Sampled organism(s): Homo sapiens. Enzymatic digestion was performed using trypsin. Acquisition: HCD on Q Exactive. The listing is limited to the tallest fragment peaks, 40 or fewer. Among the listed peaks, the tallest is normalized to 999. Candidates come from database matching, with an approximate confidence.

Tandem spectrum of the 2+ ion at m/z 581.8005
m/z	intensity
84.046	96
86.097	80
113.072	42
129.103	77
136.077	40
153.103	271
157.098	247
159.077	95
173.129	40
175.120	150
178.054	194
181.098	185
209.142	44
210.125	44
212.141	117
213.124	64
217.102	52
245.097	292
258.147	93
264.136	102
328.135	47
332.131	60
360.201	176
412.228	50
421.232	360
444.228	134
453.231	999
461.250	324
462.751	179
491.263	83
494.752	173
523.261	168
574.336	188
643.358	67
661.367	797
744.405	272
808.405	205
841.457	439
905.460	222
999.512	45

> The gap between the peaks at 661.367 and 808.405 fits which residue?
Observed difference: 147.038. Matching residue: methionine (M) with oxidation. Residue mass: 147.035.

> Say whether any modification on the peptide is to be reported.
Yes, the peptide carries oxidation on M5.

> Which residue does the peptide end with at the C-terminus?
Arginine, i.e. R.

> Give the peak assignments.
175.12 = y1 +R, 360.20 = y3 +GQ, 461.25 = y4 +T, 574.34 = y5 +L, 661.37 = y6 +S, 808.41 = y7 +M(ox), 905.46 = y8 +P, 453.23 = y8^2+, 157.10 = b2 +VG, 258.15 = b3 +T, 643.36 = y6-H2O, 744.41 = y7-CH4SO, 841.46 = y8-CH4SO, 421.23 = y8-CH4SO^2+, 494.75 = y9-H2O^2+, 523.26 = y10-H2O^2+, 129.10 = a2, 159.08 = internal GT, 217.10 = internal PM(ox)-CO, 245.10 = internal PM(ox), 332.13 = internal PM(ox)S, 84.05 = imm(Q-NH3), 86.10 = imm(L/I)

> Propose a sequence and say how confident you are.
{"VGTPM(ox)SLTGQR": 0.99}

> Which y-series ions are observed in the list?
y1, y3, y4, y5, y6, y7 and y8.

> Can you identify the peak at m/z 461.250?
For m/z 461.250, the assignment is y4: the last 4 residues (TGQR), charge 1+.